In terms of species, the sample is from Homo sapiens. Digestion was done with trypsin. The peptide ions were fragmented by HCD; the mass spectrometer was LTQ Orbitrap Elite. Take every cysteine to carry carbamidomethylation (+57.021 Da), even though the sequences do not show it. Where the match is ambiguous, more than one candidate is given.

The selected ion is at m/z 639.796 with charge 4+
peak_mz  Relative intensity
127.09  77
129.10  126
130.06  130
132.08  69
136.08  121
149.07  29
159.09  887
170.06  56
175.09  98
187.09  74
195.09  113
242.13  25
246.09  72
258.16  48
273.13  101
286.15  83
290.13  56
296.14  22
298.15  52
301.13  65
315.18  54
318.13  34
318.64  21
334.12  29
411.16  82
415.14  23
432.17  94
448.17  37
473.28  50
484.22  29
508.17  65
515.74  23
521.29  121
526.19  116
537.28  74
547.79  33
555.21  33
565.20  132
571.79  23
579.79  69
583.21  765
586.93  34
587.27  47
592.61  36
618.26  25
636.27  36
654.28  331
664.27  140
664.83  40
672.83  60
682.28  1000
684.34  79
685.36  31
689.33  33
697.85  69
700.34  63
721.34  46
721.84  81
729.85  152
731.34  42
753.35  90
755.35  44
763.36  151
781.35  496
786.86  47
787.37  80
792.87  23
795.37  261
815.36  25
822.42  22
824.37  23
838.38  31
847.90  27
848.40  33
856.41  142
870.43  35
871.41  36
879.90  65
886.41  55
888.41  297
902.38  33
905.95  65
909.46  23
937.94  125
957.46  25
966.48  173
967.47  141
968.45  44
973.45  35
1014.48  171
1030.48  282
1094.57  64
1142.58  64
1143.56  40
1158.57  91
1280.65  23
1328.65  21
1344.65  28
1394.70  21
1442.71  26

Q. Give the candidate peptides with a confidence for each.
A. HGTDDGVVWMNWKGSWYSM[+15.9949]RK, 98%

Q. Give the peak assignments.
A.
m/z 129.10: y1-H2O
m/z 136.08: immonium Y
m/z 159.09: immonium W
m/z 195.09: b2
m/z 246.09: int MN
m/z 258.16: int VW-CO
m/z 273.13: int NW-CO
m/z 286.15: int VW
m/z 290.13: int WM-CO
m/z 296.14: b3
m/z 301.13: int NW
m/z 315.18: int WK
m/z 318.13: int WM
m/z 411.16: b4
m/z 432.17: int WMN
m/z 473.28: y4-CH4SO
m/z 484.22: b9^2
m/z 515.74: y8^2
m/z 526.19: b5
m/z 537.28: y4
m/z 547.79: y9-CH4SO^2
m/z 555.21: a6
m/z 565.20: b6-H2O
m/z 579.79: y9^2
m/z 583.21: b6
m/z 592.61: y13^3
m/z 654.28: a7
m/z 664.27: b7-H2O
m/z 672.83: y10^2
m/z 682.28: b7
m/z 697.85: y11-CH4SO^2
m/z 700.34: y5
m/z 721.34: y11-NH3^2
m/z 721.84: y11-NH3^2 M+1
m/z 729.85: y11^2
m/z 753.35: a8
m/z 781.35: b8
m/z 786.86: y12-NH3^2
m/z 787.37: y12-NH3^2 M+1
m/z 795.37: y12^2
m/z 822.42: y6-CH4SO
m/z 856.41: y13-CH4SO^2
m/z 879.90: y13-NH3^2
m/z 888.41: y13^2
m/z 905.95: y14-CH4SO^2
m/z 909.46: y7-CH4SO
m/z 937.94: y14^2
m/z 966.48: y8-CH4SO
m/z 973.45: y7
m/z 1030.48: y8
m/z 1094.57: y9-CH4SO
m/z 1158.57: y9
m/z 1280.65: y10-CH4SO
m/z 1344.65: y10